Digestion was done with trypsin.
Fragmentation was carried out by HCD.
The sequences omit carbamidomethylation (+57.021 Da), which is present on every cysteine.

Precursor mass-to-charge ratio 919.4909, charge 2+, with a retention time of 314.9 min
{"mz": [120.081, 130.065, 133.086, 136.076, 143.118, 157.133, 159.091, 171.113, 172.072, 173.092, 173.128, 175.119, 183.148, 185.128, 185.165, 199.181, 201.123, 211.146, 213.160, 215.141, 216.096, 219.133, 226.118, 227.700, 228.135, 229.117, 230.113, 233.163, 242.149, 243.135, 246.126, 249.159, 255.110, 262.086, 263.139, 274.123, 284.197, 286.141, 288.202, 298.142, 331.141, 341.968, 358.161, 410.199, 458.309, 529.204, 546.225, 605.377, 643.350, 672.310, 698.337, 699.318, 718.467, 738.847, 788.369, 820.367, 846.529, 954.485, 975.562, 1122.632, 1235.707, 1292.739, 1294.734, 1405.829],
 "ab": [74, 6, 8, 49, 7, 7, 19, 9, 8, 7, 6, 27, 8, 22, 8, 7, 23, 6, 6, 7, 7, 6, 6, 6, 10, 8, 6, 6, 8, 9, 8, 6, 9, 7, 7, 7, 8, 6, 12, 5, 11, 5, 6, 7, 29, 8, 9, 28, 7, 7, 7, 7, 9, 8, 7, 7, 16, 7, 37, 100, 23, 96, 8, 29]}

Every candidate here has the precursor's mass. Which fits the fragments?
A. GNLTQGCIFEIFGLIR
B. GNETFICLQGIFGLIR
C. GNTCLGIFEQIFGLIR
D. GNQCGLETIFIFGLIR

The peptide is GNTCLGIFEQIFGLIR (C). Matched fragment ions of the b and y series: 6 for A, 6 for B, 12 for C and 6 for D.

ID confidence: 99%
Peaks accounted for: 175.119: y1; 288.202: y2; 458.309: y4; 605.377: y5; 718.467: y6; 846.529: y7; 975.562: y8; 1122.632: y9; 1235.707: y10; 1292.739: y11; 1405.829: y12; 172.072: b2; 255.110: b3-H2O; 529.204: b5-NH3; 698.337: b7-H2O; 699.318: b7-NH3; 143.118: int LG-CO; 171.113: int LG; 216.096: int NT; 242.149: int QI; 246.126: int CL-CO; 262.086: int TC; 274.123: int CL; 284.197: int LGI; 331.141: int CLG; 120.081: F immonium